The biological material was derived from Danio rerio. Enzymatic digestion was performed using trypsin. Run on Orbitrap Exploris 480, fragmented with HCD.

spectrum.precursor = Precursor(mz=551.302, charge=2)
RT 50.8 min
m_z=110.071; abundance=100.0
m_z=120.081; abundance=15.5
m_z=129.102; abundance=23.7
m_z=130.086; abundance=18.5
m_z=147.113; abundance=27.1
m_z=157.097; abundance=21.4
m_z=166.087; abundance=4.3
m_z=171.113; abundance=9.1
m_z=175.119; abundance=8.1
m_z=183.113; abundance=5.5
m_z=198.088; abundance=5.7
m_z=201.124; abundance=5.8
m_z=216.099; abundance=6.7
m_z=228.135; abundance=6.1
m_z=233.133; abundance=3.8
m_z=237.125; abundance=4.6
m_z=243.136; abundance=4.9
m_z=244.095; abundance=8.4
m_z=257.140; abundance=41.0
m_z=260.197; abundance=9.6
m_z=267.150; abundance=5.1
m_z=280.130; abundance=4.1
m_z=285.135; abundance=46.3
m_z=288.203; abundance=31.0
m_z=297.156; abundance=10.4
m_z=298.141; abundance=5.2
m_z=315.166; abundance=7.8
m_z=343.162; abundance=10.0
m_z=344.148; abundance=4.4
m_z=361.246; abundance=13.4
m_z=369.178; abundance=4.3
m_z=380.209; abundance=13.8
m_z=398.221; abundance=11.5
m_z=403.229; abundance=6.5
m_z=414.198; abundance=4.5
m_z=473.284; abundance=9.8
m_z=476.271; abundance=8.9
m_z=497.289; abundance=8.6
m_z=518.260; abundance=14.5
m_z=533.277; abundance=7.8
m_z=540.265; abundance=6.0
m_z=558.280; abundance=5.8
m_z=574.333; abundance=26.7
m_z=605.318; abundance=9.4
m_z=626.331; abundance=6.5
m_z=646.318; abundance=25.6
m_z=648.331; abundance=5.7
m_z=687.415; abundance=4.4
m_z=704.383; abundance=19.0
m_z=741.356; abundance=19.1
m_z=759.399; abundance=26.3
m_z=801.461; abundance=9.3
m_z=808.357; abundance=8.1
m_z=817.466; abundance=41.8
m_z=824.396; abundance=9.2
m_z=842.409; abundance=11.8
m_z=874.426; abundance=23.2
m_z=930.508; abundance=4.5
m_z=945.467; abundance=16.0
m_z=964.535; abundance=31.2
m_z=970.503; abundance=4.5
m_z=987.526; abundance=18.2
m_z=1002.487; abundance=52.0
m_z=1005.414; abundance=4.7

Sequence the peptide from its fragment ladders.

The neutral mass calculated from the precursor m/z 551.302 and charge 2+ is 1100.589 Da.

The y series is read from the C-terminus and starts from water plus a proton (19.018):
y1 147.113: +128.095 = K
y2 260.197: +113.084 = L/I
y3 361.246: +101.049 = T
y4 476.271: +115.025 = D
y5 605.318: +129.047 = E
y6 704.383: +99.065 = V
y7 817.466: +113.083 = L/I
y8 964.535: +147.069 = F
Taking the last y ion from MH+ leaves 137.06 = H

The b ladder begins at 1.007 (a proton) and is read from the N-terminus:
b2 285.135: +284.128 = tentatively F + H, order unknown
b3 398.221: +113.086 = L/I
b4 497.289: +99.068 = V
b5 626.331: +129.042 = E
b6 741.356: +115.025 = D
b7 842.409: +101.053 = T
Beyond the last b ion, up to the whole peptide (MH+, less water): 241.18 = tentatively K + L/I, order unknown

Match = HFIVEDTLK, mass (calc.) = 1100.587 Da. Caveat: nothing in these steps tells L from I.

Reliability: confident, 99%
Peak identities: immonium H (110.07), immonium F (120.08), y1-H2O (129.10), y1-NH3 (130.09), y1 (147.11), a2 (257.14), y2 (260.20), b2 (285.14), VED internal (344.15), y3 (361.25), b3-H2O (380.21), b3 (398.22), y4 (476.27), b4 (497.29), y5 (605.32), b5 (626.33), y6 (704.38), b6 (741.36), y7 (817.47), b7-H2O (824.40), b7 (842.41), y8 (964.54)
Probably mixed in: VGADLQDDIR (2+, m/z 551.28): b2 (157.10), y1 (175.12), b3 (228.14), y2 (288.20), b4 (343.16), y3 (403.23), y4 (518.26), y5 (646.32), y6 (759.40), y7 (874.43), y8 (945.47), y9 (1002.49)